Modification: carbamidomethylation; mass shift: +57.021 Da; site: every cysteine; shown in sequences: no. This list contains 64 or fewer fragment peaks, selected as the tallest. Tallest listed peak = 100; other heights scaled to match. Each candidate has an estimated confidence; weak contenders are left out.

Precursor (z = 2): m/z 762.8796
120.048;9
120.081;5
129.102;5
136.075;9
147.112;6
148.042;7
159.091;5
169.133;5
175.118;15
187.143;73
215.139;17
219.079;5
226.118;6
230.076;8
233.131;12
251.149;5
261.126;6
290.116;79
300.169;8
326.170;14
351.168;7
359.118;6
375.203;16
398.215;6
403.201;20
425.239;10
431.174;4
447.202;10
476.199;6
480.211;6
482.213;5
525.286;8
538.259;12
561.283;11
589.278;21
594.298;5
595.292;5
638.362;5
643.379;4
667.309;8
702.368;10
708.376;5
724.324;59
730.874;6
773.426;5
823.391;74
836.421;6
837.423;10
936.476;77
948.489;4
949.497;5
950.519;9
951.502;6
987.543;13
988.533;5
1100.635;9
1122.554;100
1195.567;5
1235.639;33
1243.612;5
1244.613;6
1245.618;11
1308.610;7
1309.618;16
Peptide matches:
1. AAM[Oxidation]IWIVGEYAER: 0.99
Modifications: oxidation on M3
Precursor mass error: +0.3 ppm
Intensity explained: 63%
Bond coverage: 8 of 12
Marked peaks:
  1122.554 y9
  290.116 b3
  936.476 y8
  823.391 y7
  724.324 y6
  1235.639 y10
  589.278 b5
  403.201 b4
  375.203 a4
  175.118 y1
  538.259 y4
  233.131 int. M[Oxidation]I-CO
  561.283 a5
  447.202 int. M[Oxidation]IW
  702.368 b6
  136.075 immonium Y
  300.169 int. IW
  667.309 y5
  730.874 precursor-CH4SO 2+
  226.118 b3-CH4SO
  261.126 int. M[Oxidation]I
  638.362 b6-CH4SO
  219.079 int. AM[Oxidation]
  159.091 immonium W
Probably co-isolated: DPIVIGVTVEAGQVK (2+, m/z 762.94): y1 147.112, b3 326.170, b4 425.239, y10 987.543, y11 1100.635

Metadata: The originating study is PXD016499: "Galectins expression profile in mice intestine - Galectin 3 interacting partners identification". The biological material was derived from Mus musculus. The sample: strain: C57BL/6; material: jejunum enterocytes. The sample was digested using trypsin. The peptide ions were fragmented by HCD.